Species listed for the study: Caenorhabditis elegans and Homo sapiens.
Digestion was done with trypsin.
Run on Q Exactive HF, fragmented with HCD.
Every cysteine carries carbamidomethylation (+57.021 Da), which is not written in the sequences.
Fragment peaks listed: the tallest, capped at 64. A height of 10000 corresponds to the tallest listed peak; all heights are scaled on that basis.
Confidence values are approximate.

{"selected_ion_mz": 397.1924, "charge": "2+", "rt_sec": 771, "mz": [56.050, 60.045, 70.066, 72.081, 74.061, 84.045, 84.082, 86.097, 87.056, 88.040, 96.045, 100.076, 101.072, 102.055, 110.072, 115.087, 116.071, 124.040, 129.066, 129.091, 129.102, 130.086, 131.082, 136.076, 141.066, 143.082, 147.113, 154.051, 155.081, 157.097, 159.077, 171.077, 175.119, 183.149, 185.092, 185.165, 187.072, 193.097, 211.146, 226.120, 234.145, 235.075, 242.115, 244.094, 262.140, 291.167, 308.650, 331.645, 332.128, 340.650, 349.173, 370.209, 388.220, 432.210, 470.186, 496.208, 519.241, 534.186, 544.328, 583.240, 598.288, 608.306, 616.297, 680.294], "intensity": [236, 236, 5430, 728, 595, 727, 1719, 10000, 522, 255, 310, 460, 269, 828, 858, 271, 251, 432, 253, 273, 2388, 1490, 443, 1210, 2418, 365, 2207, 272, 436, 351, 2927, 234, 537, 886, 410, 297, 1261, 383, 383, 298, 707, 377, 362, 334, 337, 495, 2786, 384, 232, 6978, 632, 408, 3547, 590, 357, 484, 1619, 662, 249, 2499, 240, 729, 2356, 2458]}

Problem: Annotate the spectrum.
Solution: 147.11 [y1]; 262.14 [y2]; 349.17 [y3]; 496.21 [y4]; 583.24 [y5]; 680.29 [y6]; 340.65 [y6²⁺]; 211.15 [b2]; 129.10 [y1-H2O]; 130.09 [y1-NH3]; 432.21 [y4-CH4SO]; 519.24 [y5-CH4SO]; 616.30 [y6-CH4SO]; 308.65 [y6-CH4SO²⁺]; 331.65 [y6-H2O²⁺]; 183.15 [a2]; 157.10 [PS-CO internal]; 185.09 [PS internal]; 235.08 [SM(ox) internal]; 332.13 [PSM(ox) internal]; 534.19 [PSM(ox)SD internal]; 60.05 [imm S]; 70.07 [imm P]; 84.08 [imm K-NH3]; 86.10 [imm L/I]; 88.04 [imm D]

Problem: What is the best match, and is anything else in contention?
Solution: LPSM(ox)SDK, 99%

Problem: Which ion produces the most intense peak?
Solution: The peak at m/z 86.097 belongs to imm L/I, i.e. the immonium ion of leucine or isoleucine.

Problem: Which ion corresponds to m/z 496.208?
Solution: Assignment for m/z 496.208: y4, i.e. the last 4 residues (MSDK), charge 1+.

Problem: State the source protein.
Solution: CYtochrome P450 family (cyp-14a3, Q27507, Caenorhabditis elegans), residues 337 to 343 (shared; other genes: 3).

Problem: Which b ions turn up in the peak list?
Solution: b2.